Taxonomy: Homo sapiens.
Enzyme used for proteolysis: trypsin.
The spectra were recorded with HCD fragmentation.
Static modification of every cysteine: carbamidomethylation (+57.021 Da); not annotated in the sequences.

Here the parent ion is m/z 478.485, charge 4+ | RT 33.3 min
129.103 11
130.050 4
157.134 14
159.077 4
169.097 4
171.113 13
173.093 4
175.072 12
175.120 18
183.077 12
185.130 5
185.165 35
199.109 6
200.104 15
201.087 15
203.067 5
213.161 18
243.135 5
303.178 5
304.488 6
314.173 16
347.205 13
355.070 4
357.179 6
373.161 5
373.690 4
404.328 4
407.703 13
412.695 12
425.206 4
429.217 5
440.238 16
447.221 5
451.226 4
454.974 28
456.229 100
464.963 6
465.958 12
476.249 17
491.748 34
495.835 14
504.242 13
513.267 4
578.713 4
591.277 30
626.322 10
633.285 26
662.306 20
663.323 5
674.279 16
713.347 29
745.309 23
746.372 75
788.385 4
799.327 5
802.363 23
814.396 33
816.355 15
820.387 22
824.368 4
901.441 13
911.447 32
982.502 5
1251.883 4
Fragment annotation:
- y7++, 456.229
- y8++, 491.748
- y6, 814.396
- y7, 911.447
- b12-NH3++, 591.277
- y5, 713.347
- b7, 745.309
- y1, 175.120
- b6, 674.279
- y3, 440.238
- b8, 816.355
- int AL-CO, 157.134
- y6++, 407.703
- int PT-CO, 171.113
- a2, 175.072
- y4, 626.322
- int PT, 199.109
- y7+++, 304.488
- y5++, 357.179
- y2, 303.178
- int AL, 185.130
- y8, 982.502
- b2, 203.067
- b8-NH3, 799.327
- b7++, 373.161
- y7-H2O++, 447.221
- int AP, 169.097
Best hit: DSNDKNAALAPTSWHQR, 0.99
Chemical formula: C80H123N27O28
Bonds covered: 12 of 16
Source protein: Protein cordon-bleu (COBL, O75128)
Neutral mass: 1909.911 Da
Order not fixed by the main ion series: D1-S2, N3-N6